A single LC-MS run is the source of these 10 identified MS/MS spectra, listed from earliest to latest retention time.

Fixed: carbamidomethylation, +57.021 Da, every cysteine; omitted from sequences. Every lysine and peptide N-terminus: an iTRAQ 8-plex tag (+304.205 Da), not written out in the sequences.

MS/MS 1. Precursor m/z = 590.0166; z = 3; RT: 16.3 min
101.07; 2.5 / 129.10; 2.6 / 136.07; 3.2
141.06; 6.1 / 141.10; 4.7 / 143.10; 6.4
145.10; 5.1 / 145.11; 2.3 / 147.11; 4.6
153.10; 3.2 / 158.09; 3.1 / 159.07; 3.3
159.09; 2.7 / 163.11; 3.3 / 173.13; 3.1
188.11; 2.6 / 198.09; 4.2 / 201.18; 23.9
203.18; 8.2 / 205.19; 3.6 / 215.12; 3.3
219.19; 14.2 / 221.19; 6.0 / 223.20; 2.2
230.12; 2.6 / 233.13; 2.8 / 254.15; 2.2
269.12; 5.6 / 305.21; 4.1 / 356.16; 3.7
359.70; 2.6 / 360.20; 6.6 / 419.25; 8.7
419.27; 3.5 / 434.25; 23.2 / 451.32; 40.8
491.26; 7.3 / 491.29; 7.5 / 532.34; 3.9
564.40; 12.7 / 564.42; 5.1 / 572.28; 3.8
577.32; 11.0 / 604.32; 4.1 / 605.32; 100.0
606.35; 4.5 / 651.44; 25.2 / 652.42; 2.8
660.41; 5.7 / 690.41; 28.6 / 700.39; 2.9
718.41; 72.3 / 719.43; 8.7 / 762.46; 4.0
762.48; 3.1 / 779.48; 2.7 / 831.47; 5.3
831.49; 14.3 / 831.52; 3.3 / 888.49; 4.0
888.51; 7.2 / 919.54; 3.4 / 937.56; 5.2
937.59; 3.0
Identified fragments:
451.32: y1
564.40: y2
651.44: y3
779.48: y4
937.56: y6
434.25: b1
605.32: b3
718.41: b4
831.49: b5
888.51: b6
762.46: y4-NH3
919.54: y6-H2O
700.39: b4-H2O
577.32: a3
690.41: a4
230.12: internal TQ
Assignment: EGNLIGTQSLK
Assignment confidence: confident

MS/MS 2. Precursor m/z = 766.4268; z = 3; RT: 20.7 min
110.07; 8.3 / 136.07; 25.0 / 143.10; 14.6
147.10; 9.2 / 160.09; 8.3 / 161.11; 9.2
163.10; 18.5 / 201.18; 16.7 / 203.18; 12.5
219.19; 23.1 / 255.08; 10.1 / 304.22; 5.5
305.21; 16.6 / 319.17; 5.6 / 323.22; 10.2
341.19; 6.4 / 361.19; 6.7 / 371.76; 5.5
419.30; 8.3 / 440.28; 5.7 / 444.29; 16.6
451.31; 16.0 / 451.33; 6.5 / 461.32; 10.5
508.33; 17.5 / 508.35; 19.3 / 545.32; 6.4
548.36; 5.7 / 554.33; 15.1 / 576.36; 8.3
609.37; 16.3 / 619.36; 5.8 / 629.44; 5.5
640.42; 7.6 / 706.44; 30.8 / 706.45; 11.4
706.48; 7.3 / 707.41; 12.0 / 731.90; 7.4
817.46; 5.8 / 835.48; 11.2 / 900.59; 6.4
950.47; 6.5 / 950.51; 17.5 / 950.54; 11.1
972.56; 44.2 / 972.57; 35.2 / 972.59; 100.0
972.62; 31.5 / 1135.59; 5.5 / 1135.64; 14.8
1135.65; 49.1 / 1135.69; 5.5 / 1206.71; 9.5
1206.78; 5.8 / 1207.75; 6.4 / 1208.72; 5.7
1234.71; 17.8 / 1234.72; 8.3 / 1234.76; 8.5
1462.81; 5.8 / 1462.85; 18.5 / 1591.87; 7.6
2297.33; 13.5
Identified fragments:
451.31: y1
508.33: y2
706.44: y4
835.48: y5
950.51: y6
461.32: b1
972.59: b6
1135.64: b7
1234.71: b8
1462.81: b10
1591.87: b11
817.46: y5-H2O
640.42: b3-NH3
629.44: a3
1206.71: a8
Assignment: RPVISDYVIDEPTGK
Assignment confidence: confident

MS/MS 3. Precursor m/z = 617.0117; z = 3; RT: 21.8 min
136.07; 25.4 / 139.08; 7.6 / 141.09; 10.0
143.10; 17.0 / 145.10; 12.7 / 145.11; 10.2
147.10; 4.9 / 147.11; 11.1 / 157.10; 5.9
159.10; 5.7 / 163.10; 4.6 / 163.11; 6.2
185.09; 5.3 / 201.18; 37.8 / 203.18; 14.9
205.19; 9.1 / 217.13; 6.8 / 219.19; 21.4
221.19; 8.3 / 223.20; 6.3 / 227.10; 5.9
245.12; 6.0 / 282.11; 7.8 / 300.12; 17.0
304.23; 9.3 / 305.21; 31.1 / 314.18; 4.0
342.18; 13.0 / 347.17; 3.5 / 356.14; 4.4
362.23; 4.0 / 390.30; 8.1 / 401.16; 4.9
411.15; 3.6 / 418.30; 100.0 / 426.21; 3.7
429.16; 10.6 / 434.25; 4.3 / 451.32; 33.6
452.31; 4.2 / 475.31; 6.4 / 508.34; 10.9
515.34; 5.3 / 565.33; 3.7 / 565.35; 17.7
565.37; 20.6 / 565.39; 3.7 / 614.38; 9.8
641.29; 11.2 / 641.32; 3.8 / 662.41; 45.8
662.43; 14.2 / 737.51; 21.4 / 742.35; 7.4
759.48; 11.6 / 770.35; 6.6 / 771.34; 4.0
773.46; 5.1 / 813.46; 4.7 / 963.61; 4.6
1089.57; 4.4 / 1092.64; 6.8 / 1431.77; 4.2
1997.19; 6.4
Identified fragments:
451.32: y1
508.34: y2
565.37: y3
662.41: y4
1431.77: y11
418.30: b1
515.34: b2
759.48: b4
773.46: y5-H2O
390.30: a1
282.11: internal PSD-H2O
300.12: internal PSD
342.18: internal PPF
429.16: internal PSDE
305.21: whole tag
Assignment: LPPFPSDEPGGK
Assignment confidence: confident

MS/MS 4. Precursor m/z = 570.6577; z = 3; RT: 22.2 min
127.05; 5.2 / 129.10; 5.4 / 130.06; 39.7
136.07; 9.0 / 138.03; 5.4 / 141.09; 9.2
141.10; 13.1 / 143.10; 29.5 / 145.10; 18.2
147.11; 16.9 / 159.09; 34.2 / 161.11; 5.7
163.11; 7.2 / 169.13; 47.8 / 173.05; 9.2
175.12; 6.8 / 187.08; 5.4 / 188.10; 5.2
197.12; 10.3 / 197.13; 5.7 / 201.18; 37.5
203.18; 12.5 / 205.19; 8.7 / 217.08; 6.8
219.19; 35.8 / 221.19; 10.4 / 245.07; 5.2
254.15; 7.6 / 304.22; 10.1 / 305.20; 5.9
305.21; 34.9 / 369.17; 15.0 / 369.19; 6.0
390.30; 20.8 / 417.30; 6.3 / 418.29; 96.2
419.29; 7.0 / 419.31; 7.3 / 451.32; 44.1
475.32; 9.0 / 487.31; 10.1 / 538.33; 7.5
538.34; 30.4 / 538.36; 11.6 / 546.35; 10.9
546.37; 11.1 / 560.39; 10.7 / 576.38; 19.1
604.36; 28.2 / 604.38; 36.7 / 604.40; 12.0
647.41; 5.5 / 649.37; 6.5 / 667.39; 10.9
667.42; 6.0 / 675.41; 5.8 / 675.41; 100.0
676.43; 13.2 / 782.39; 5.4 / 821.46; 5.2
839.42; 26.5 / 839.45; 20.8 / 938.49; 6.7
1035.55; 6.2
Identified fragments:
451.32: y1
538.34: y2
667.39: y3
839.45: y5
938.49: y6
1035.55: y7
418.29: b1
604.38: b2
675.41: b3
649.37: y3-H2O
390.30: a1
576.38: a2
647.41: a3
369.17: internal PVGD
159.09: W immonium
Assignment: IWAPVGDESK
Assignment confidence: confident

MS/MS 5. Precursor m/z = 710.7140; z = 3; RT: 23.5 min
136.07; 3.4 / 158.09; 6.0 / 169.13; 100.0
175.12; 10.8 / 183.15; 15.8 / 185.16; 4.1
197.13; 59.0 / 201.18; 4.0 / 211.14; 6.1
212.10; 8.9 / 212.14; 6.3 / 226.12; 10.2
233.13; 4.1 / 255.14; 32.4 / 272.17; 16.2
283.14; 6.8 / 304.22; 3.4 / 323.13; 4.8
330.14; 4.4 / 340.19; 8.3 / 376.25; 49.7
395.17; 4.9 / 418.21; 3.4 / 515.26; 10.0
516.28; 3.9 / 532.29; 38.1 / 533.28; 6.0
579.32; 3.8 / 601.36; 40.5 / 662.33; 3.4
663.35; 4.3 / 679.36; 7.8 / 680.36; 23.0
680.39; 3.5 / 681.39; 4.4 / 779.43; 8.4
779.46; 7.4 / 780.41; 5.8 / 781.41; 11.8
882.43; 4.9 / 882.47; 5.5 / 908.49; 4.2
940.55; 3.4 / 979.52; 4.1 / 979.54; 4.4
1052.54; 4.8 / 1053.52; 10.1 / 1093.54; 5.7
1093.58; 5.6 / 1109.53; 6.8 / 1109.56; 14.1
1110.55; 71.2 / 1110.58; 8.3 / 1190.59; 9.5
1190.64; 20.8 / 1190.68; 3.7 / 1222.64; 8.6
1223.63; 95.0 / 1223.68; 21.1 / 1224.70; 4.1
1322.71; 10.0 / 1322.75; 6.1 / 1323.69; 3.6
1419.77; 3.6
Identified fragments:
175.12: y1
579.32: y5
680.36: y6
779.43: y7
908.49: y8
979.52: y9
1093.58: y10
1190.64: y11
376.25: b1
601.36: b3
940.55: b6
158.09: y1-NH3
663.35: y6-NH3
680.39: b4-H2O
681.39: b4-NH3
283.14: internal PNA
340.19: internal PIE
136.07: Y immonium
Assignment: APQPIEPNAEVTYAGLR
Assignment confidence: confident

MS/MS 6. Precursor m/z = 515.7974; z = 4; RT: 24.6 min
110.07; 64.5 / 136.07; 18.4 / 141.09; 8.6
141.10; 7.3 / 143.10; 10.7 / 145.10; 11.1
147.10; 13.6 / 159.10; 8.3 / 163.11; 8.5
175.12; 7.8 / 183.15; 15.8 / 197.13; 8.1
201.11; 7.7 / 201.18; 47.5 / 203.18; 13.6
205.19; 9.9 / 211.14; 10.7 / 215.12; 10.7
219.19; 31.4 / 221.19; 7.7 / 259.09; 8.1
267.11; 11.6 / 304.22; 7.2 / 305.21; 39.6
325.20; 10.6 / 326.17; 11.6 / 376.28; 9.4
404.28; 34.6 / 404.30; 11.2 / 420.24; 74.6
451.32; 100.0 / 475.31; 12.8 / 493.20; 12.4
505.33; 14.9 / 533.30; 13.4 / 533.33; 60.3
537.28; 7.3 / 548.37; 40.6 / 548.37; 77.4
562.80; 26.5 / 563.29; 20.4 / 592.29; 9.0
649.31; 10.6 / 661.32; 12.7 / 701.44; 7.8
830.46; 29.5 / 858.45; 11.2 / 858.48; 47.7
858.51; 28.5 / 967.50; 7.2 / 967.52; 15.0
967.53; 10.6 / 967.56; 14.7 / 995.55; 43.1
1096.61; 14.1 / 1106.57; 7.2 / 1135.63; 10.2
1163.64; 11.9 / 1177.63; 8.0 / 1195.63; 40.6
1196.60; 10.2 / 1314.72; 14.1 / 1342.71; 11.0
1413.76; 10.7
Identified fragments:
451.32: y1
548.37: y2
420.24: b1
533.33: b2
858.48: b5
995.55: b6
562.80: b7++
1195.63: b8
1342.71: b9
1413.76: y10-NH3
1106.57: b7-H2O
1177.63: b8-H2O
505.33: a2
967.56: a6
267.11: internal HE
326.17: internal PLD
110.07: H immonium
Assignment: DIPLDHEAFAVPK
Assignment confidence: confident

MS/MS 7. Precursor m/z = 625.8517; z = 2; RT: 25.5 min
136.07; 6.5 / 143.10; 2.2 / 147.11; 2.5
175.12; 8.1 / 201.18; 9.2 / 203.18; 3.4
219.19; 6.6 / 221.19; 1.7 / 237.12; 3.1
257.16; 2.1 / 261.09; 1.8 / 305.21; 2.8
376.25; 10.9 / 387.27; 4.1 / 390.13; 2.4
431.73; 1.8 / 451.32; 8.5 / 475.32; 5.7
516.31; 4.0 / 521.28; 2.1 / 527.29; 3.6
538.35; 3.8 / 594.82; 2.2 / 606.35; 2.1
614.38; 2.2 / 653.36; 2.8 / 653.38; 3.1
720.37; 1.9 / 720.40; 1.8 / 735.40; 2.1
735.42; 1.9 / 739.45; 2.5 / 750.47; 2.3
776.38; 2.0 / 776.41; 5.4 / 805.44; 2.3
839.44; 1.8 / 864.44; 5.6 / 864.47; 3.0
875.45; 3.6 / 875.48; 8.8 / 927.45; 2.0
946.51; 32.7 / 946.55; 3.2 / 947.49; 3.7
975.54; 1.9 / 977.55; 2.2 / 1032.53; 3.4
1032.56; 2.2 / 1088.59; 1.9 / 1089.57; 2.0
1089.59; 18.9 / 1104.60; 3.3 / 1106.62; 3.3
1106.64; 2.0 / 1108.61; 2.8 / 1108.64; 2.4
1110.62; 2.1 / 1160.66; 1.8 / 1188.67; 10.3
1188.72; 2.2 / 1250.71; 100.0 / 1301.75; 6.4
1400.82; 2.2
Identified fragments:
175.12: y1
387.27: y3
516.31: y4
376.25: b1
475.32: b2
606.35: b3
735.40: b4
864.44: b5
257.16: y2-NH3
1250.71: p
Assignment: AVMEELVR
Assignment confidence: probable
Likely also present: RDGQTLNVLVTYDANSK, 4+, precursor 626.34. Ions: y1 451.32, y2 538.35, b6 975.54, b7 1089.59, b8 1188.67, b9 1301.75, b10 1400.82

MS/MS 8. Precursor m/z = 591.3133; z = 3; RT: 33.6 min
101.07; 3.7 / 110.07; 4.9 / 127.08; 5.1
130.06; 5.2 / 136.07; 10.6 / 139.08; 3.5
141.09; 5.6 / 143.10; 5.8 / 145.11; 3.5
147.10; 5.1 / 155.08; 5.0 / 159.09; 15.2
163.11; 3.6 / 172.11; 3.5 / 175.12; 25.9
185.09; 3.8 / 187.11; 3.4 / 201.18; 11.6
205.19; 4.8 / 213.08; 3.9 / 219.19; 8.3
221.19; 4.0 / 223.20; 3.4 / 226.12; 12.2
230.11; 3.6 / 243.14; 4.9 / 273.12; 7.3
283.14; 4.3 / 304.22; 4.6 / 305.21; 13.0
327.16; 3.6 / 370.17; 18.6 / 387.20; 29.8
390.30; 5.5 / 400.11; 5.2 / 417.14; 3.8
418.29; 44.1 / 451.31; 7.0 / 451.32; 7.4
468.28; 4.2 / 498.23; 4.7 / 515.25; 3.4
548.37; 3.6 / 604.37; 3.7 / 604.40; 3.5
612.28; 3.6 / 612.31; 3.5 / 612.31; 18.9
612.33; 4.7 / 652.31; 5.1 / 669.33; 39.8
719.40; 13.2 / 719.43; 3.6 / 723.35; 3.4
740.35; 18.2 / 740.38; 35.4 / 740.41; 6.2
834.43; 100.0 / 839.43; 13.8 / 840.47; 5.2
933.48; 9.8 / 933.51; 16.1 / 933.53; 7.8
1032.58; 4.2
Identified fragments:
175.12: y1
387.20: y3
515.25: y4
612.31: y5
669.33: y6
740.38: y7
839.43: y8
418.29: b1
604.37: b2
719.40: b3
834.43: b4
933.51: b5
1032.58: b6
273.12: y2-NH3
370.17: y3-NH3
498.23: y4-NH3
652.31: y6-NH3
723.35: y7-NH3
390.30: a1
155.08: internal GP
226.12: internal PQ
283.14: internal GPQ
159.09: W immonium
Assignment: LWDDVVAGPQPDR
Assignment confidence: confident

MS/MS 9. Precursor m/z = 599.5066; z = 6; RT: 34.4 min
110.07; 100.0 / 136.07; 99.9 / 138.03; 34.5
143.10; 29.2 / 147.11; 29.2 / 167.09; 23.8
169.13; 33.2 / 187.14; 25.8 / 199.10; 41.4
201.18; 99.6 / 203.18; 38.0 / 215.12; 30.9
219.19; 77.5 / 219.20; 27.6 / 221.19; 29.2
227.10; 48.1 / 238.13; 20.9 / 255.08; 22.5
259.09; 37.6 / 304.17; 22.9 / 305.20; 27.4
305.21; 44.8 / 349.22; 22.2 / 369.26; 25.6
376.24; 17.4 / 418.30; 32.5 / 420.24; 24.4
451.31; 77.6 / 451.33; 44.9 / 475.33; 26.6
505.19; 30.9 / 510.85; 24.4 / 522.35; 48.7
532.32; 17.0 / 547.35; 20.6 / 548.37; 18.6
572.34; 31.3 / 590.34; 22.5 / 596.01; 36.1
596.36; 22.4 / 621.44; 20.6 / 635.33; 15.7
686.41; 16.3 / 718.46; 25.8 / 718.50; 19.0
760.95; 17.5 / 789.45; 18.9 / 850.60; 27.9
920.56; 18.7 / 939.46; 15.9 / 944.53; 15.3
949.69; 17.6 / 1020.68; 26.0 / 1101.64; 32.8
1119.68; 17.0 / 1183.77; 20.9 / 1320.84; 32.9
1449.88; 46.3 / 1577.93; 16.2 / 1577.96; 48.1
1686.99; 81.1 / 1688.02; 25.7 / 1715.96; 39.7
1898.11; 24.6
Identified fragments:
451.31: y1
522.35: y2
621.44: y3
718.46: y4
369.26: b1++
850.60: b2
475.33: b3++
1020.68: b4
510.85: b4++
1183.77: b5
1320.84: b6
1449.88: b7
760.95: b8++
1577.93: b9
789.45: b9++
572.34: b10+++
596.01: b11+++
505.19: internal PEYD
136.07: Y immonium
Assignment: KLVAYHEAGHALVGALMPEYDPVAK
Assignment confidence: confident

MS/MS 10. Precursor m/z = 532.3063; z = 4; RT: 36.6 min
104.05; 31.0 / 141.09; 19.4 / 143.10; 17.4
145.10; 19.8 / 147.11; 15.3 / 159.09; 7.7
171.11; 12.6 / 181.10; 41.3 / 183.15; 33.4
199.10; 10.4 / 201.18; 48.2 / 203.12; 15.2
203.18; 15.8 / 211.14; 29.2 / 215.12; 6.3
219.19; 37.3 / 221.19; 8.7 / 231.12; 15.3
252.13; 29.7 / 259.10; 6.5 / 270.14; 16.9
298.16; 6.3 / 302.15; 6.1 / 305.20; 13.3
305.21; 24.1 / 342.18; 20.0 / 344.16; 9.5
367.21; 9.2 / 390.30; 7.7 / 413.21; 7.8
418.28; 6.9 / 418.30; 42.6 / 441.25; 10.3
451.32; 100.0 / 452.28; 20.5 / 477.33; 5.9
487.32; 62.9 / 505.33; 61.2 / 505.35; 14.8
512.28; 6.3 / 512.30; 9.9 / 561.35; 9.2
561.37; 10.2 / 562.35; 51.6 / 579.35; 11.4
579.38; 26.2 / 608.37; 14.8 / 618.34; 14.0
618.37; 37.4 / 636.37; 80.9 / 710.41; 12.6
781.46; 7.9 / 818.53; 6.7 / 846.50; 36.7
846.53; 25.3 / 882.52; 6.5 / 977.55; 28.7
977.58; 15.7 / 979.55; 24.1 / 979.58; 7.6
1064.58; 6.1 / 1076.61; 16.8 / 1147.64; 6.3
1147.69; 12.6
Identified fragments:
451.32: y1
579.38: y2
710.41: y3
781.46: y4
979.55: y6
418.30: b1
505.33: b2
636.37: b3
846.50: b5
977.55: b6
1076.61: b7
1147.64: b8
561.37: y2-H2O
562.35: y2-NH3
487.32: b2-H2O
618.37: b3-H2O
390.30: a1
477.33: a2
608.37: a3
183.15: internal PI-CO
203.12: internal MV-CO
211.14: internal PI
231.12: internal MV
252.13: internal APT-H2O
270.14: internal APT
302.15: internal MVA
342.18: internal MPI
441.25: internal PIMV
104.05: M immonium
Assignment: ISMPIMVAPTAMQK
Assignment confidence: confident

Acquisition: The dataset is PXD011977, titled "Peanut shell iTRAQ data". Taxonomy: Arachis hypogaea. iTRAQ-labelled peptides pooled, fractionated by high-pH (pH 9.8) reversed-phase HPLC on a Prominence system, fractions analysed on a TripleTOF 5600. Experimental condition: run type: fraction series; material: shell; extract: high-pH reversed-phase peptide fraction; itraq channels: mixed treatment conditions. Enzymatic digestion was performed using trypsin. Instrument for these spectra: TripleTOF 5600.